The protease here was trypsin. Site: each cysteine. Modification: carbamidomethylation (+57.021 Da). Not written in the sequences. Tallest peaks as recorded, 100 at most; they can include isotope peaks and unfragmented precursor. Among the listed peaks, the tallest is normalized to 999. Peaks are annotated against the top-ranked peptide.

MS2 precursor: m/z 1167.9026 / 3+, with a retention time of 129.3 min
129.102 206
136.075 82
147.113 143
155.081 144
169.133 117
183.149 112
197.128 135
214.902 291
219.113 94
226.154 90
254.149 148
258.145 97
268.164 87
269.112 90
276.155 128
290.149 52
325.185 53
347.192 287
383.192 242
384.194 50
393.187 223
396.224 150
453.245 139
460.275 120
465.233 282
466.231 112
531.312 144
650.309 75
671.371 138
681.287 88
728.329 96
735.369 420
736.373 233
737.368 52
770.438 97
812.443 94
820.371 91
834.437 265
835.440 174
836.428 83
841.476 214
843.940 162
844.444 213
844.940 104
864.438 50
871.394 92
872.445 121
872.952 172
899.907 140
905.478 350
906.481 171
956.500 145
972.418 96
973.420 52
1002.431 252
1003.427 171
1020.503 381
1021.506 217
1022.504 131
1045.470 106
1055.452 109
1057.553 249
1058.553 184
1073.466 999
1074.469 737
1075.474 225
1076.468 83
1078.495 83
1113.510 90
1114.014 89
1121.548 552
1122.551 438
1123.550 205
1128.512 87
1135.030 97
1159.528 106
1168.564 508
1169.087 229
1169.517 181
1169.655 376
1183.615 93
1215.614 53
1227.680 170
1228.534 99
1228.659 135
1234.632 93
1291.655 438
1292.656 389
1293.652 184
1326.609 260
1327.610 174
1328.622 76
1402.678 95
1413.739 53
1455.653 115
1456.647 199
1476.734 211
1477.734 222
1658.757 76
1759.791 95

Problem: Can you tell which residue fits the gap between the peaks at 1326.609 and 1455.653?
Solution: Measured gap 129.044 versus residue mass 129.043: a match to glutamate (E).

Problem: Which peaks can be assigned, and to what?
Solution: 147.113 [y1 +K], 276.155 [y2 +E], 347.192 [y3 +A], 460.275 [y4 +I], 531.312 [y5 +A], 735.369 [y7 +GM(ox)], 834.437 [y8 +V], 905.478 [y9 +A], 453.245 [y9^2], 1020.503 [y10 +N(deam)], 1121.548 [y11 +T], 1234.632 [y12 +I], 1291.655 [y13 +G], 1476.734 [y15 +GQ], 843.940 [y17^2 +PL], 872.445 [y18^2 +G], 393.187 [b4], 1002.431 [b9], 1073.466 [b10 +A], 1326.609 [b13 +PGV], 1455.653 [b14 +E], 728.329 [b14^2], 129.102 [y1-H2O], 258.145 [y2-H2O], 671.371 [y7-CH4SO], 770.438 [y8-CH4SO], 841.476 [y9-CH4SO], 956.500 [y10-CH4SO], 1057.553 [y11-CH4SO], 1402.678 [y14-NH3], 1055.452 [b10-H2O], 820.371 [b16-H2O^2], 1045.470 [a10], 155.081 [int. PG], 254.149 [int. PGV], 268.164 [int. GPL], 325.185 [int. APGV], 383.192 [int. PGVE], 396.224 [int. PLGQ], 681.287 [int. PEYGYA], 136.075 [immonium Y], 384.194 [int. PGVE 13C], 736.373 [y7 13C], 835.440 [y8 13C], 844.444 [y17^2 13C], 844.940 [y17^2 13C2], 872.952 [y18^2 13C], 906.481 [y9 13C], 1003.427 [b9 13C], 1021.506 [y10 13C], 1022.504 [y10 13C2], 1058.553 [y11-CH4SO 13C], 1074.469 [b10 13C], 1075.474 [b10 13C2], 1076.468 [b10 13C3], 1122.551 [y11 13C], 1123.550 [y11 13C2], 1292.656 [y13 13C], 1293.652 [y13 13C2], 1327.610 [b13 13C], 1328.622 [b13 13C2], 1456.647 [b14 13C], 1477.734 [y15 13C]

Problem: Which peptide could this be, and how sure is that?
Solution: TPGHPEYGYAPGVETTTGPLGQGITN(deam)AVGM(ox)AIAEK
Certainty: near certain

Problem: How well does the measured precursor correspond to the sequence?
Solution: That is an error of +2.6 ppm, since the calculated m/z is 1167.8996.